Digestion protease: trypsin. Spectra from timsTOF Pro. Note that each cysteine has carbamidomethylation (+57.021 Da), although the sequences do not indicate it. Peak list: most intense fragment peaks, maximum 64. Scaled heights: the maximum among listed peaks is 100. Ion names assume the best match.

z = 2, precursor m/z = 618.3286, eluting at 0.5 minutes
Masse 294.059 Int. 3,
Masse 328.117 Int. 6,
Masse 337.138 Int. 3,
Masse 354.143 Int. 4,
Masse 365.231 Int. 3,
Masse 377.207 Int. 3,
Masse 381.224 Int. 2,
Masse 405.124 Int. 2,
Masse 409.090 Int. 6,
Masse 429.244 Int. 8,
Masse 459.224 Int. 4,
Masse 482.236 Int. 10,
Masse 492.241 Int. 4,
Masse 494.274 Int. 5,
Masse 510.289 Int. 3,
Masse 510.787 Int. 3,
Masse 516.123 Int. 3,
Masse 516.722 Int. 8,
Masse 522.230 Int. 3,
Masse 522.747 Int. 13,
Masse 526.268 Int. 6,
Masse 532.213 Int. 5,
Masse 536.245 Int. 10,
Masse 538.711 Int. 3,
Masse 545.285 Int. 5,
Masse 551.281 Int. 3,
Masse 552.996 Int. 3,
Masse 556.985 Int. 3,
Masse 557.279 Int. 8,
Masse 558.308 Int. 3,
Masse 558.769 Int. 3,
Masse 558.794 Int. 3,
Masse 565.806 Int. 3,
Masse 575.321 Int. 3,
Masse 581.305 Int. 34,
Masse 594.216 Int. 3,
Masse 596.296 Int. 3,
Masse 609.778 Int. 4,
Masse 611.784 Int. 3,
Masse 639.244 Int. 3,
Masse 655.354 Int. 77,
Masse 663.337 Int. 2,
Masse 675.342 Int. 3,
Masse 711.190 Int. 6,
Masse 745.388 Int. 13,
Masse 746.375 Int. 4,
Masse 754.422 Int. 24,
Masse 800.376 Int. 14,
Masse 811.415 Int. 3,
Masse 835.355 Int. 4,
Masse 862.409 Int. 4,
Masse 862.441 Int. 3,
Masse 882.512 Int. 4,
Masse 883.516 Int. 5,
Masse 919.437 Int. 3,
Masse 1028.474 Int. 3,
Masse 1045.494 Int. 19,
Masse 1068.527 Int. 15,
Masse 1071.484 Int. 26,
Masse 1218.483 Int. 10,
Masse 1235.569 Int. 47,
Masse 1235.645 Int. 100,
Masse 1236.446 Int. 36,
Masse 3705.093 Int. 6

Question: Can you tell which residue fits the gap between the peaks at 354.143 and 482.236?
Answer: Here the gap is 128.093, a match for lysine (K) with its residue mass of 128.095.

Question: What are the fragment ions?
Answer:
1235.65,p
655.35,y_6
581.31,b_5
754.42,y_7
482.24,b_4
494.27,internal EHKV
882.51,y_8
354.14,b_3
510.79,y_9^2 M+1
510.29,y_9^2
558.31,y_5
862.44,b_8
365.23,internal HKV
565.81,y_10-18^2

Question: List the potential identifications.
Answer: SEHKVPPSQAR, 99%

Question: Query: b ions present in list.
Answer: b3, b4, b5 and b8.